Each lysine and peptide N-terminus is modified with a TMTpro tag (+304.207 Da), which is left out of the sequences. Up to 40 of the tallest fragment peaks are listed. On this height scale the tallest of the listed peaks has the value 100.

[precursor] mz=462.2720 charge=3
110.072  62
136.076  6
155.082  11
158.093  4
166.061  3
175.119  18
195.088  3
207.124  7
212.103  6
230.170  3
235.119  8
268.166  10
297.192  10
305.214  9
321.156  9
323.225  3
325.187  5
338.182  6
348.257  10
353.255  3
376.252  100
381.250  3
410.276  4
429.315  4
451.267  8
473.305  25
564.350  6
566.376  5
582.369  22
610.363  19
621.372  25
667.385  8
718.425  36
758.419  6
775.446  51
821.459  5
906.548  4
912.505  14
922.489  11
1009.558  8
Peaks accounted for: 175.119 = y1+ | 338.182 = y2+ | 451.267 = y3+ | 564.350 = y4+ | 621.372 = y5+ | 718.425 = y6+ | 775.446 = y7+ | 912.505 = y8+ | 1009.558 = y9+ | 376.252 = b1+ | 473.305 = b2+ | 610.363 = b3+ | 667.385 = b4+ | 821.459 = b6+ | 158.093 = y1-NH3+ | 321.156 = y2-NH3+ | 758.419 = y7-NH3+ | 325.187 = b4-H2O++ | 348.257 = a1+ | 582.369 = a3+ | 155.082 = internal GP | 195.088 = internal HG | 207.124 = internal PH-CO | 212.103 = internal GPG | 235.119 = internal PH | 268.166 = internal PGL | 381.250 = internal PGLI | 110.072 = imm. H | 136.076 = imm. Y | 305.214 = intact tag
Hits: {"APHGPGLIYR": "confident"}
PTMs: only the fixed ones
Chemical formula: C58[13C]7H102N16[15N]2O15
Calculated mass: 1383.7948 Da
Matched intensity: 91%
Backbone bonds with an ion: 9 of 9
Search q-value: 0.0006
Protein's organism: Homo sapiens
Measured neutral mass: 1383.794 Da
Cleavage: one end was not made by the enzyme
Order not shown by the fragments: none

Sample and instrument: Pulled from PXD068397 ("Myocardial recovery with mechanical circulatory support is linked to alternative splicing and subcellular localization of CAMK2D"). Species: Homo sapiens. Digestion protease: trypsin. Acquired on Q Exactive HF-X. The peak lists were processed by MaxQuant, which moves fragments of known charge to their 1+ m/z.